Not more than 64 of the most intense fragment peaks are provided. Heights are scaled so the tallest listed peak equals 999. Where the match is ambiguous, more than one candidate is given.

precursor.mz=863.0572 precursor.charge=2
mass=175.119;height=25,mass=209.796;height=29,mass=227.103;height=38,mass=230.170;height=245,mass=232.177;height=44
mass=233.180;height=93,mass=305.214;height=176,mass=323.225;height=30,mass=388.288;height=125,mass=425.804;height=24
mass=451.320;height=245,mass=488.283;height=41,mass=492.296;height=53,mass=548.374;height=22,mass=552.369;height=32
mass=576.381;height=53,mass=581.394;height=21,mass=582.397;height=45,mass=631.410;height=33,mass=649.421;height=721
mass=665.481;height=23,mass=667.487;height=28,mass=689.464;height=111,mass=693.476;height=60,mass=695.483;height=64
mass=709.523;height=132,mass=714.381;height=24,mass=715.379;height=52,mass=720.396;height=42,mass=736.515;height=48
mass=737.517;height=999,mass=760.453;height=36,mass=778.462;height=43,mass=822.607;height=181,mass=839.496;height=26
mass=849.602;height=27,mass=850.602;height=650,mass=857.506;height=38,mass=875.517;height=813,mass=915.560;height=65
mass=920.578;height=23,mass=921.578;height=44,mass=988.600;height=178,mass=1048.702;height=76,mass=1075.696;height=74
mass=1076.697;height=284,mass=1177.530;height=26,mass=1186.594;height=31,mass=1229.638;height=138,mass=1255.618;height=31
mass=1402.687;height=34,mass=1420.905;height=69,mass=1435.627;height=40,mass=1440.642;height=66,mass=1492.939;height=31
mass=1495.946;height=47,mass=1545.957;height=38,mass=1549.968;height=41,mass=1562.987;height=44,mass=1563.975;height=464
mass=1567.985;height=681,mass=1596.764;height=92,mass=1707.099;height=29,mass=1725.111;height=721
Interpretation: [TMTpro]-K[TMTpro]IPEPTK[TMTpro] (99%)
Modifications: a TMTpro tag on the N-terminus, a TMTpro tag on K1 and a TMTpro tag on K7; Mass error: -1.1 ppm; Cleavages seen: 6 of 6; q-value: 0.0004; Protein match: Titin (TTN, Q8WZ42); Protein's organism: Homo sapiens; Measured neutral mass: 1724.100 Da; Order not shown by the fragments: none
Peak assignments: internal PE at 227.10, tag ion at 305.21, y1+ at 451.32, y2+ at 552.37, y3-H2O+ at 631.41, y3+ at 649.42, a1+ at 709.52, b1+ at 737.52, y4-H2O+ at 760.45, y4+ at 778.46, a2+ at 822.61, b2+ at 850.60, y5-H2O+ at 857.51, y5+ at 875.52, y6+ at 988.60, a4+ at 1048.70, b4+ at 1076.70, p+ at 1725.11

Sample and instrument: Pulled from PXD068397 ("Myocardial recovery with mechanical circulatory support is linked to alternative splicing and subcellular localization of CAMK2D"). The sample is from Homo sapiens. Digest: trypsin. Analysis was carried out on Q Exactive HF-X. Note that fragments of known charge are reported as if singly charged.